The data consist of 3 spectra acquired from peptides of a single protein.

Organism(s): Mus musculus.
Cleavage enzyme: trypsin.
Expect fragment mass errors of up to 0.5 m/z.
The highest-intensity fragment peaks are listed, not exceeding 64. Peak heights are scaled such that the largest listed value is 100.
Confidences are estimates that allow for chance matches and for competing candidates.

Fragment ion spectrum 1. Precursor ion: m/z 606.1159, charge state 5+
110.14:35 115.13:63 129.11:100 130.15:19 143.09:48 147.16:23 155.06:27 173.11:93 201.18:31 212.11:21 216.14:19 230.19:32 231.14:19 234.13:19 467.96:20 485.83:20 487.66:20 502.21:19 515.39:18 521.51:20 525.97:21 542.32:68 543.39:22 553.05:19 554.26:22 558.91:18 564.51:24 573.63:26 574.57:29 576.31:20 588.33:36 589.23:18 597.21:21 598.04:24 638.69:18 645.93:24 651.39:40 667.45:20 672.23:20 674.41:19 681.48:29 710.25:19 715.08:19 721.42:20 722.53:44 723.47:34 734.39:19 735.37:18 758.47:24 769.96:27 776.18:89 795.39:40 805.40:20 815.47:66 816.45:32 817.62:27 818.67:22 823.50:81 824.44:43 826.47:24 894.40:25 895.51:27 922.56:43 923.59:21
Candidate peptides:
  AASLGSSQPSRPHVGEAATATKVTASSAATSK (prob. 99%)
Ion assignments:
- Imm-H, 110.14
- a2+, 115.13
- y1-H2O+, 129.11
- b2+, 143.09
- y1+, 147.16
- b3+, 230.19
- y2+, 234.13
- y11++, 525.97
- y6+, 564.51
- y7+, 651.39
- a8+, 674.41
- y8+, 722.53
- y24+++, 776.18
- y9+, 823.50
- y9+ M+1, 824.44
- y18++, 826.47
- y10+, 922.56
- y10+ M+1, 923.59

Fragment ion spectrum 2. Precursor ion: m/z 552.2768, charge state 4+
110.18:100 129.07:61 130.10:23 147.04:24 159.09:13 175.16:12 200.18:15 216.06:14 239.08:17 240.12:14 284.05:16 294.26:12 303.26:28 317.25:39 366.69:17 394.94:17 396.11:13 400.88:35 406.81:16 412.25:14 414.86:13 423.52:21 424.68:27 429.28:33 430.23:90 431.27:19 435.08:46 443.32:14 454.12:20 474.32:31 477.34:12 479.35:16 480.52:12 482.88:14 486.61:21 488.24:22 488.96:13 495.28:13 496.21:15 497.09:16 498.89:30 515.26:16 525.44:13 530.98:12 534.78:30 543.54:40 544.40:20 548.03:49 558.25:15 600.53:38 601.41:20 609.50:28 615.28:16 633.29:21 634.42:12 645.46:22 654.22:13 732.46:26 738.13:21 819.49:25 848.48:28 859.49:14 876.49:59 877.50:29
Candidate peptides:
  HTQEHVNEKNIGSSSKPGEK (prob. 99%)
Ion assignments:
- Imm-H, 110.18
- y1-H2O+, 129.07
- y1+, 147.04
- b2+, 239.08
- b5++, 317.25
- b6++ or y7++, 366.69
- y4-H2O+, 412.25
- y4+, 430.23
- y4+ M+1, 431.27
- b8++, 488.24
- y10++, 495.28
- b4+, 496.21
- p-H2O++++, 548.03
- y5+, 558.25
- b10-H2O++, 600.53
- b10++, 609.50
- b5-H2O+, 615.28
- b5+, 633.29
- y6+, 645.46
- y7+, 732.46
- y14++ or b13++, 738.13
- y8+, 819.49
- y9-NH3+, 859.49
- y9+, 876.49
- y9+ M+1, 877.50

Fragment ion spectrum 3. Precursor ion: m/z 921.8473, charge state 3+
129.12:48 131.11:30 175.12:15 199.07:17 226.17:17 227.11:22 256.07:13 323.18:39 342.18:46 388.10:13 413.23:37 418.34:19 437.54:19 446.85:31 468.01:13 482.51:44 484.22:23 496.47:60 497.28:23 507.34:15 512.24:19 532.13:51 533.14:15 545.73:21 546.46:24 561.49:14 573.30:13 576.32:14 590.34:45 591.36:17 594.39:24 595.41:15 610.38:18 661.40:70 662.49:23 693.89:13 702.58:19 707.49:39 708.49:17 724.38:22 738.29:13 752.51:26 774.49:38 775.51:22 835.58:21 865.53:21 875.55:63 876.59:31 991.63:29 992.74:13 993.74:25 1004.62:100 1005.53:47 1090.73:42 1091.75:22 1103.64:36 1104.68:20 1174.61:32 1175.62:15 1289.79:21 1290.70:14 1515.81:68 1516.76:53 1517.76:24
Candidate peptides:
  SAPPKLASLKGVVPEDAVETLAGSLGTR (prob. 99%)
Ion assignments:
- a2+, 131.11
- y1+, 175.12
- b3+, 256.07
- y6-NH3+, 573.30
- b6-H2O+, 576.32
- y6+, 590.34
- y6+ M+1, 591.36
- b6+, 594.39
- y7+, 661.40
- y7+ M+1, 662.49
- y22+++ or a8+, 724.38
- b15++, 738.29
- b8+, 752.51
- y8+, 774.49
- y8+ M+1, 775.51
- b9+, 865.53
- y9+, 875.55
- y9+ M+1, 876.59
- b10+, 993.74
- y10+, 1004.62
- y10+ M+1, 1005.53
- y11+, 1103.64
- y11+ M+1, 1104.68
- y12+, 1174.61
- y12+ M+1, 1175.62
- y13+, 1289.79
- y13+ M+1, 1290.70
- y15+, 1515.81
- y15+ M+1, 1516.76

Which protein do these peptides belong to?
Calpastatin (Cast, P51125).

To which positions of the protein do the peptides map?
HTQEHVNEKNIGSSSKPGEK (22-41), AASLGSSQPSRPHVGEAATATKVTASSAATSK (49-80), SAPPKLASLKGVVPEDAVETLAGSLGTR (495-522).

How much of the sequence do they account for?
Sequence coverage is 10% (80 of 788 residues).